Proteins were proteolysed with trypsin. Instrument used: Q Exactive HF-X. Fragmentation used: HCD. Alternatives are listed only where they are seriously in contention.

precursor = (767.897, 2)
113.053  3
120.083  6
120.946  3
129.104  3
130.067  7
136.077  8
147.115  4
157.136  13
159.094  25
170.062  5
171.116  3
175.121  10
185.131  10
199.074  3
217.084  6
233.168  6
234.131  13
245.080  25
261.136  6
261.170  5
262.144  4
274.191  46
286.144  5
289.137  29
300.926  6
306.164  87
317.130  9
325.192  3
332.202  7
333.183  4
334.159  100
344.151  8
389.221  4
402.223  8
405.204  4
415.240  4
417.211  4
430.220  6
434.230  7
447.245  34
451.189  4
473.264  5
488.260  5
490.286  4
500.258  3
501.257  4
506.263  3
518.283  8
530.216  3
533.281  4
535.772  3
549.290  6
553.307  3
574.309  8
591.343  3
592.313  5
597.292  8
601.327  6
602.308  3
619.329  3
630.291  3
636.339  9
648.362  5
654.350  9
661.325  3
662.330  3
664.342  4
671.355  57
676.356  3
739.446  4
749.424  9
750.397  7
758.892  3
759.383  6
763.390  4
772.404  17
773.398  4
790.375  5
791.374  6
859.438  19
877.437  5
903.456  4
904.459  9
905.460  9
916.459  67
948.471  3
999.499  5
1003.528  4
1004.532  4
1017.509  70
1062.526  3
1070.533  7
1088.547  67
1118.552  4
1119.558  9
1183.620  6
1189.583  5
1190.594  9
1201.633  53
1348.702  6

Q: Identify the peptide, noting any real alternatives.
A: WFLATGSTPGQDVR (99%)

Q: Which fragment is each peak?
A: 120.08 immonium F; 157.14 int. LA-CO; 159.09 immonium W; 175.12 y1; 185.13 int. LA; 274.19 y2; 286.14 int. STP; 306.16 a2; 332.20 int. FLA; 334.16 b2; 389.22 y3; 430.22 y8++; 447.25 b3; 490.29 a4; 500.26 y4-NH3; 518.28 b4; 535.77 y11-H2O++; 592.31 y12-H2O++; 619.33 b5; 648.36 a6; 671.36 y6; 676.36 b6; 758.89 precursor-H2O++; 759.38 precursor-NH3++; 763.39 b7; 772.40 y7; 859.44 y8; 916.46 y9; 999.50 y10-H2O; 1017.51 y10; 1070.53 y11-H2O; 1088.55 y11; 1183.62 y12-H2O; 1201.63 y12; 1348.70 y13